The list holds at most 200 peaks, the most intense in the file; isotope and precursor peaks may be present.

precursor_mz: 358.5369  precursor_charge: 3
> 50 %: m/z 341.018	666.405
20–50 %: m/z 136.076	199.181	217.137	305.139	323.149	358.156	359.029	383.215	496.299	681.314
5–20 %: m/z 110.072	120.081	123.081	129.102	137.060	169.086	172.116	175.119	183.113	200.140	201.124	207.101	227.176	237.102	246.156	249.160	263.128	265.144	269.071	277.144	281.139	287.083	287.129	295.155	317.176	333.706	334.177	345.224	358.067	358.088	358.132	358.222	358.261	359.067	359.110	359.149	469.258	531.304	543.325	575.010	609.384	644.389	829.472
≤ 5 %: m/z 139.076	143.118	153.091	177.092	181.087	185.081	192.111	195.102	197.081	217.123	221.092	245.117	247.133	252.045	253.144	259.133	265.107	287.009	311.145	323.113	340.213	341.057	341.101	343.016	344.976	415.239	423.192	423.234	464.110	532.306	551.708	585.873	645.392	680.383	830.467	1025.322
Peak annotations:
m/z 175.12: y1
m/z 246.16: y2
m/z 383.22: y3
m/z 192.11: y3++
m/z 496.30: y4
m/z 609.38: y5
m/z 666.41: y6
m/z 333.71: y6++
m/z 829.47: y7
m/z 415.24: y7++
m/z 217.14: a2
m/z 334.18: internal-LYG
m/z 110.07: H immonium
m/z 136.08: Y immonium
Candidate: MLYGLIHAR
Match probability: 99%
Alternative assignments: n/a
Formula: C49H80N14O11S | Calculated monoisotopic mass: 1072.5852 Da | Mass error: +3.4 ppm | Protein match: Casein kinase II subunit beta (CSNK2B, P67870) | Residues: 78-86 | Protein's organism: Homo sapiens | Neutral mass: 1072.589 Da | Stretches of unproven order: M1-L2

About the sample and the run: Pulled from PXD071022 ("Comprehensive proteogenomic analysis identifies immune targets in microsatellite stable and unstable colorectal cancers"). Species of origin: Homo sapiens. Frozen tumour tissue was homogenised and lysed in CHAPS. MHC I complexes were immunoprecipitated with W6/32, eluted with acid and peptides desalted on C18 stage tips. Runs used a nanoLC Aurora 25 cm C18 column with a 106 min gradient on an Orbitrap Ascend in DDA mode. The sample: material: primary tumor tissue (colon); clinical group: colorectal adenocarcinoma; extract: HLA class I peptides (W6/32 immunoprecipitation). Undigested sample; no protease applied. Acquisition instrument: Orbitrap Ascend.